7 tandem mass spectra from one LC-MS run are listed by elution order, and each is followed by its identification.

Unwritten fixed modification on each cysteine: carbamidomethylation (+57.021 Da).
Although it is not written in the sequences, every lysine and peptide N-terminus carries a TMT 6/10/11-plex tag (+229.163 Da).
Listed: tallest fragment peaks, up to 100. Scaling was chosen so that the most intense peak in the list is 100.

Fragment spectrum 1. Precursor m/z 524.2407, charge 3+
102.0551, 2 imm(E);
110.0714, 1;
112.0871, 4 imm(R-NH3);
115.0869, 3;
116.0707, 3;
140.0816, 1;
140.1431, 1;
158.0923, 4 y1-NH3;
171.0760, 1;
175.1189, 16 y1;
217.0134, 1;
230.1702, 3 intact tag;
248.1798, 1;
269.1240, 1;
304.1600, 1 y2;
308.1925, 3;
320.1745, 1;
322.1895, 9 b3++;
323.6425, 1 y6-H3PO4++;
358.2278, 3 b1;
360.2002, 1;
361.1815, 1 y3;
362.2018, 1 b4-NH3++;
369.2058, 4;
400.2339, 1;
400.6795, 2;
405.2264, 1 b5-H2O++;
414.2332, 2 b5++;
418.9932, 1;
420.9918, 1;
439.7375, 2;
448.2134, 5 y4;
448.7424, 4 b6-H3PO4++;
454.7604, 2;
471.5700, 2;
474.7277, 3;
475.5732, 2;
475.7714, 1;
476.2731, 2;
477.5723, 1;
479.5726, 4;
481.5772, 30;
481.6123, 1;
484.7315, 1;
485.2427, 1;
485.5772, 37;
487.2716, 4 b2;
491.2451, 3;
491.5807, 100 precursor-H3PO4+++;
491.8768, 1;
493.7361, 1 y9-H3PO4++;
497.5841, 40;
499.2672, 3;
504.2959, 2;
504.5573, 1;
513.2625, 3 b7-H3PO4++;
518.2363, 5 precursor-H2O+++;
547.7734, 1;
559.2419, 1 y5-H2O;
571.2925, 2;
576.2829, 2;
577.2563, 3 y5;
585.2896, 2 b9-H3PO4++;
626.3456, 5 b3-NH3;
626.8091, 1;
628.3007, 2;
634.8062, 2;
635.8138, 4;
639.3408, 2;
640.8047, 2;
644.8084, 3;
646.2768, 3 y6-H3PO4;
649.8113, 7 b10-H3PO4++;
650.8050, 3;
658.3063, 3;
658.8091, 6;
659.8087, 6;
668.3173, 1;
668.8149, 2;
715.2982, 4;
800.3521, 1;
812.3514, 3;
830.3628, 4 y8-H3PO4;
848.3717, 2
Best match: QERPSS[Phospho]ESGER
Certainty: high
Also possible: QERPS[Phospho]SESGER (very low)
Localization is not certain.
Molecular formula: C56[13C]4H101N19[15N]O27P; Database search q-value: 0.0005; Protein match: Pre-mRNA-splicing factor 38B (prpf38b, Q6P7Y3); Neutral mass: 1569.700 Da

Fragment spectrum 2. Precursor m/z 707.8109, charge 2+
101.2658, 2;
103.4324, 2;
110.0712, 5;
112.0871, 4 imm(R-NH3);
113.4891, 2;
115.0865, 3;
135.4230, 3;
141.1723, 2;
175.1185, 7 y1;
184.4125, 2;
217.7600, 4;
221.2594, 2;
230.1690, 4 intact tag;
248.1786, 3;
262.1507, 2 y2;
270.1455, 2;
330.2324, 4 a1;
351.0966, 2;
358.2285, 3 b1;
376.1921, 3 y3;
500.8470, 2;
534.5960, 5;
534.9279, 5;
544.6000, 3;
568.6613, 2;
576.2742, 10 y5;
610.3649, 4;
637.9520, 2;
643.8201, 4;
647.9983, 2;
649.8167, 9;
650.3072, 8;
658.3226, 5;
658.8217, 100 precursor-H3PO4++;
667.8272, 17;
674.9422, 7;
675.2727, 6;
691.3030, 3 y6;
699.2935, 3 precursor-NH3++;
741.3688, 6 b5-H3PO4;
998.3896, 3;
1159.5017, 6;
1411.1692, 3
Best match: QQAS[Phospho]DAENSR
Certainty: very high
Molecular formula: C49[13C]4H89N17[15N]O25P; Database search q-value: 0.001; Protein match: Guanylate-binding protein 4 (unm_sa911, A0AC58HP95); Neutral mass: 1413.607 Da

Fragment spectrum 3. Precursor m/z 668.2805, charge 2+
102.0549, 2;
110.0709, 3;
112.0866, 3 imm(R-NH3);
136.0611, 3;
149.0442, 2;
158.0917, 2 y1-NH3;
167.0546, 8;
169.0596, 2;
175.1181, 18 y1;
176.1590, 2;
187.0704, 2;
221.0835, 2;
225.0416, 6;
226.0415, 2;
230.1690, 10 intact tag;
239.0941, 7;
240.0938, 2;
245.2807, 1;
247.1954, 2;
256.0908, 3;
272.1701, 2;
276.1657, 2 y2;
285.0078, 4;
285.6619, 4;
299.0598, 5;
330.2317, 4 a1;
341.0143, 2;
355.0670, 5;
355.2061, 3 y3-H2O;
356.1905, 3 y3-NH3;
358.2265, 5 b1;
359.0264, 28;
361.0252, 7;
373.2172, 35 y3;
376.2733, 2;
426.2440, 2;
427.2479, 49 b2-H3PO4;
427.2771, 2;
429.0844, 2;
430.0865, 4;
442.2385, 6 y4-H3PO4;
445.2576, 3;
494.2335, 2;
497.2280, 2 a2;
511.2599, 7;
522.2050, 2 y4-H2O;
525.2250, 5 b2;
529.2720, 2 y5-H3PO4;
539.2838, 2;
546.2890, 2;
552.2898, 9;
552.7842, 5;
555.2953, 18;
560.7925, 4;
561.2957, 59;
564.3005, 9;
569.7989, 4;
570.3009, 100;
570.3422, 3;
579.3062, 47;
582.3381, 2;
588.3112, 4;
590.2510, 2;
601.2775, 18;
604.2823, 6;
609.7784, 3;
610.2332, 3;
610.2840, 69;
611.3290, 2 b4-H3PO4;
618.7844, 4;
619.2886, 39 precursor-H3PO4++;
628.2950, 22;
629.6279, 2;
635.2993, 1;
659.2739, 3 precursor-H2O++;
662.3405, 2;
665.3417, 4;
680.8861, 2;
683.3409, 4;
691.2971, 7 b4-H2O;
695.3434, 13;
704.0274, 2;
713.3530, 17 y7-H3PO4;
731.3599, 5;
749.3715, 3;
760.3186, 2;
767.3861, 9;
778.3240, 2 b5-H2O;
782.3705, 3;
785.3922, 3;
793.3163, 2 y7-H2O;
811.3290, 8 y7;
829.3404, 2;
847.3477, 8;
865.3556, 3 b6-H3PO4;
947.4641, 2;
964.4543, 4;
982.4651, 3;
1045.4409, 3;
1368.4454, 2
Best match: QS[Phospho]PSSS[Phospho]PTR
Certainty: high
Molecular formula: C45[13C]4H85N14[15N]O24P2; Protein match: choline-phosphate cytidylyltransferase (pcyt1aa, A0A8M9Q8R8); Neutral mass: 1334.546 Da

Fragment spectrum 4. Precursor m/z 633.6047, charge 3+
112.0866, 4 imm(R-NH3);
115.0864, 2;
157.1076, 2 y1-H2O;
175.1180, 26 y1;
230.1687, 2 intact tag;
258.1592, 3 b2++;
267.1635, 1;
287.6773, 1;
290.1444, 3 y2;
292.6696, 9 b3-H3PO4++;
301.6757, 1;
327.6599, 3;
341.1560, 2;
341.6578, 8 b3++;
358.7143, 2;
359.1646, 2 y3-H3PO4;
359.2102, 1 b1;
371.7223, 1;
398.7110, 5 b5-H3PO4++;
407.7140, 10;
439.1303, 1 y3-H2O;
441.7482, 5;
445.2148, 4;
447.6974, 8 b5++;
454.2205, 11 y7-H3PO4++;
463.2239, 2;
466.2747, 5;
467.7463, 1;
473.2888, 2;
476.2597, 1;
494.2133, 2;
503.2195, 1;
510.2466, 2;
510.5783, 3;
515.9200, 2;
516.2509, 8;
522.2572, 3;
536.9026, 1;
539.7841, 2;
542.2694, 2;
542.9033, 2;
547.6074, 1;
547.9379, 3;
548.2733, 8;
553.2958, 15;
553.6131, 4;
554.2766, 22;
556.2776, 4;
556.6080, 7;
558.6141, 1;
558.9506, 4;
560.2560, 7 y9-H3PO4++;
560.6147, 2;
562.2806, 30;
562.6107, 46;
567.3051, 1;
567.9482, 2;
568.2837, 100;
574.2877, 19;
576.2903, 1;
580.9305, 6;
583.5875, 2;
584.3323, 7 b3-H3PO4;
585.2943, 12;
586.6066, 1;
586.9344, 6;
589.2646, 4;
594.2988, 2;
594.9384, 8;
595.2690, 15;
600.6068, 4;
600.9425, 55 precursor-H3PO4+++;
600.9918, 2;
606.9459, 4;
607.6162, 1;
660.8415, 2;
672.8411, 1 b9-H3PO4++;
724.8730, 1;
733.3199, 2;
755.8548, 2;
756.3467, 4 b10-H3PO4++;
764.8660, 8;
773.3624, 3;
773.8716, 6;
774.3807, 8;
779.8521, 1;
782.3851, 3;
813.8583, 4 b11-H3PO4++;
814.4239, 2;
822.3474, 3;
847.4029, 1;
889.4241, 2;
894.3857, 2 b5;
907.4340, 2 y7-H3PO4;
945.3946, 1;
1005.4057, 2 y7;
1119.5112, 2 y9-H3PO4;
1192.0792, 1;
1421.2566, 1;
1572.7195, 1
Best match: ERS[Phospho]PDTQYRS[Phospho]DR
Certainty: high
Also possible: ERS[Phospho]PDT[Phospho]QYRSDR (very low)
Localization is not certain.
Molecular formula: C68[13C]4H118N23[15N]O32P2; Protein match: Tight junction protein ZO-2a isoform X1 (tjp2a, A0A8M3B637); Neutral mass: 1897.792 Da

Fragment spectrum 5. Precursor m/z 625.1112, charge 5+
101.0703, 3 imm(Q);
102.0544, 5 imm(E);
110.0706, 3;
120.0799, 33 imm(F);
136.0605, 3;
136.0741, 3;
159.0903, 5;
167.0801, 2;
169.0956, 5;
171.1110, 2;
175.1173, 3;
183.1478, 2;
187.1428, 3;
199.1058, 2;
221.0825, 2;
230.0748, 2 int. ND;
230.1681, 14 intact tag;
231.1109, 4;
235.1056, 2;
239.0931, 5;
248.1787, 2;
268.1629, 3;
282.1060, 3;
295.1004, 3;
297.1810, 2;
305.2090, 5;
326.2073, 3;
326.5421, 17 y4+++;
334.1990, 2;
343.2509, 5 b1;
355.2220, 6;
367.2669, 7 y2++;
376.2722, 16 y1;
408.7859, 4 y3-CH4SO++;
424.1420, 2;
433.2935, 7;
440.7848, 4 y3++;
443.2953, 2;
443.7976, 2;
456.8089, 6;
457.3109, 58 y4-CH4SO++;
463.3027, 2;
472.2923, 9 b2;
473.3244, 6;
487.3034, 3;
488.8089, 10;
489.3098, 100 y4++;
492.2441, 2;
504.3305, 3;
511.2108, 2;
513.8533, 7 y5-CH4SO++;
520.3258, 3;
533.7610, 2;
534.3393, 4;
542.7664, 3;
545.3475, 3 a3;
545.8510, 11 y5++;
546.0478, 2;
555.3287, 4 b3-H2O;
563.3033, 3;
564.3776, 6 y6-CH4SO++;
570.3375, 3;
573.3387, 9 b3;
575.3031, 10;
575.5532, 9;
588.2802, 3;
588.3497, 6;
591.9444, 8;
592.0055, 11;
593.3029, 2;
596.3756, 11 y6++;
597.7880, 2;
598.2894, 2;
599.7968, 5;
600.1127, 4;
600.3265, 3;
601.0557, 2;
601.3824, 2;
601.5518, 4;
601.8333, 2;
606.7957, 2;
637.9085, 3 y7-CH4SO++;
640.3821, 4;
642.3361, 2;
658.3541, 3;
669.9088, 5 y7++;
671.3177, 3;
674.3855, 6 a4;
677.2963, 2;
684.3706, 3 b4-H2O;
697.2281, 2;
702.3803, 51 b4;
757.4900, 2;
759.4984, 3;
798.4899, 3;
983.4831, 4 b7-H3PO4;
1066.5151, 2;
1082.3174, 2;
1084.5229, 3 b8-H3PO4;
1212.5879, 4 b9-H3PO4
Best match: IETEPS[Phospho]DTQENDDFTLPM[Oxidation]KK
Certainty: high
Also possible: IETEPSDT[Phospho]QENDDFTLPM[Oxidation]KK (very low)
Localization is not certain.
Molecular formula: C123[13C]12H217N27[15N]3O49PS; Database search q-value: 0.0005; Protein match: Eukaryotic translation initiation factor 2 subunit 2 (eif2s2, Q6NY78); Neutral mass: 3120.520 Da

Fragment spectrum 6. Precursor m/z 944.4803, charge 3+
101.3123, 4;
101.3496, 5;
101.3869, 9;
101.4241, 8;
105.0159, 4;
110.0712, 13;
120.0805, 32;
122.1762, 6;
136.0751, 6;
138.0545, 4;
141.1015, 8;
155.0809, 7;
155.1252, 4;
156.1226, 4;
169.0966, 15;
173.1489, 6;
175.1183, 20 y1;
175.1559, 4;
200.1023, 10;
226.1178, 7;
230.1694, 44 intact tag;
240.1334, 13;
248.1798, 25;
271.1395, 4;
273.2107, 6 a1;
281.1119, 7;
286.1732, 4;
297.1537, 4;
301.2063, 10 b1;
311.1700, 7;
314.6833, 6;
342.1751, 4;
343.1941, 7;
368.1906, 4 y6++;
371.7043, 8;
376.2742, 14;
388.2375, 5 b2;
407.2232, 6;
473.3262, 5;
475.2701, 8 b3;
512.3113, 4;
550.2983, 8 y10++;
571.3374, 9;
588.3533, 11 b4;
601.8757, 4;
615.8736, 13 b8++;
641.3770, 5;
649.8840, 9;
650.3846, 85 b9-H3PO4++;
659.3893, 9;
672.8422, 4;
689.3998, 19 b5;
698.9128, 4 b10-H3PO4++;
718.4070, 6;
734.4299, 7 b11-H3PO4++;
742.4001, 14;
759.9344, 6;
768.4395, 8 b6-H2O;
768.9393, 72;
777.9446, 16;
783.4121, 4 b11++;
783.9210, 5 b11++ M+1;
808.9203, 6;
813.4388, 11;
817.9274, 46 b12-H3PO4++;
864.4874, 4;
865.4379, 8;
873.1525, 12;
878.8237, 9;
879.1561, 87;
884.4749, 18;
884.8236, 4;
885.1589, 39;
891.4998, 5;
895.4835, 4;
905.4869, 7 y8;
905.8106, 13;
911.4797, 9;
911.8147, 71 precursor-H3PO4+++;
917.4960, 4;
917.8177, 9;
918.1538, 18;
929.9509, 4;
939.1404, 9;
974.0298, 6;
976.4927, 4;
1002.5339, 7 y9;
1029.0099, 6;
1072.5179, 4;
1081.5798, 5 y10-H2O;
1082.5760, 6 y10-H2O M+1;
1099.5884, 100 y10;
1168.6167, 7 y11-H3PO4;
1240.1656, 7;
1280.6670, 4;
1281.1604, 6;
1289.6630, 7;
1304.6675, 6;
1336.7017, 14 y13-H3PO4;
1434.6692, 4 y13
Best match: ASSLTPSKS[Phospho]PAS[Phospho]PPGLLTSQMR
Certainty: very high
Molecular formula: C110[13C]8H203N29[15N]2O42P2S; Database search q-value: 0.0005; Protein match: Splicing factor, arginine/serine-rich 19 isoform X1 (scaf1, A0A8M2BBI6); Neutral mass: 2830.419 Da

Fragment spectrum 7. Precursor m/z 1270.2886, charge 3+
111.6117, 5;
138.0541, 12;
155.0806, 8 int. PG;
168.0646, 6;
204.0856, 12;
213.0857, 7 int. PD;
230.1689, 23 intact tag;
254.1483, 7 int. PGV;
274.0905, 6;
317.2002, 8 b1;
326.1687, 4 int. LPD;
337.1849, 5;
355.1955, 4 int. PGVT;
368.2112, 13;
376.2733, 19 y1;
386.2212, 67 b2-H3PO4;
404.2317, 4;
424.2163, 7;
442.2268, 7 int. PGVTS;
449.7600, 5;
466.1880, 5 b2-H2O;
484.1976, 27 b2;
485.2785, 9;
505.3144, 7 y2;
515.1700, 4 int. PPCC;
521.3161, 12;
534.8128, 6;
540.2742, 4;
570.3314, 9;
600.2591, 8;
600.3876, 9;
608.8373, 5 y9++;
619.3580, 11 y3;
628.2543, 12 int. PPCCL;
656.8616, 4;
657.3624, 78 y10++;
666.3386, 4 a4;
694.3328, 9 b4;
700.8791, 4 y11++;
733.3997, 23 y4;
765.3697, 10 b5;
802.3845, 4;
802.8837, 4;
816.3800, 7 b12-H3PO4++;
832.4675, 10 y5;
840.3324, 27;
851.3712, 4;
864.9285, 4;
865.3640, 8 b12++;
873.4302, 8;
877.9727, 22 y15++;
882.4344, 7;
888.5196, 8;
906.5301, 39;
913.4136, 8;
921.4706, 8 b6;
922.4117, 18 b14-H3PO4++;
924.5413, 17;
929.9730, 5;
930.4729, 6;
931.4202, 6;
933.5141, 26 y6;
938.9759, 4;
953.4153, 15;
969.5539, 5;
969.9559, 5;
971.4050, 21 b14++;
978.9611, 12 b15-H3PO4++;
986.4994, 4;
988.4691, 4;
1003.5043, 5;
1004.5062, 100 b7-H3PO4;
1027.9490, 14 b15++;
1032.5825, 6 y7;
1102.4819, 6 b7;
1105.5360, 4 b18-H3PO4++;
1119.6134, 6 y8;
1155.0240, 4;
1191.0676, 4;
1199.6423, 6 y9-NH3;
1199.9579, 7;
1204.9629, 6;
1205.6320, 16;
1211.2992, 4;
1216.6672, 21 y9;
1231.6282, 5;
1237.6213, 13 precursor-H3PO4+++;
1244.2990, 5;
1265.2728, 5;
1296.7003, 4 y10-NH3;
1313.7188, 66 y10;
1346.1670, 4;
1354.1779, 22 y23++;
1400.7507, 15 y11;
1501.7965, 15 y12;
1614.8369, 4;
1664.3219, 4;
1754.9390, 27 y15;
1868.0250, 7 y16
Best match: SS[Phospho]PLART[Phospho]PPCCLPDIPGVTSPPSVTVNNEK
Certainty: high
Molecular formula: C152[13C]8H266N40[15N]2O56P2S2; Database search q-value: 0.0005; Protein match: Eukaryotic translation initiation factor 4E-binding protein 1 (eif4ebp1, Q6PFS8); Neutral mass: 3807.844 Da

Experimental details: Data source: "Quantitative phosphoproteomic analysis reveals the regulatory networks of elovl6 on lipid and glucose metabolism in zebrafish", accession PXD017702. The sample was obtained from Danio rerio. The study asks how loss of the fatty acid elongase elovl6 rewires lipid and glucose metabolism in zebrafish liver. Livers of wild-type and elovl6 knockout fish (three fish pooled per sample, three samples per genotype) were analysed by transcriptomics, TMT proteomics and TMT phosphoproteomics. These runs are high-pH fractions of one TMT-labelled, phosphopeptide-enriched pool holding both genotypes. Sample details: material: liver; extract: IMAC phosphopeptide enrichment; tmt mix: wild type and elovl6 knockout livers. Protein cleavage by trypsin. Fragment spectra were generated by HCD and measured on Q Exactive Plus.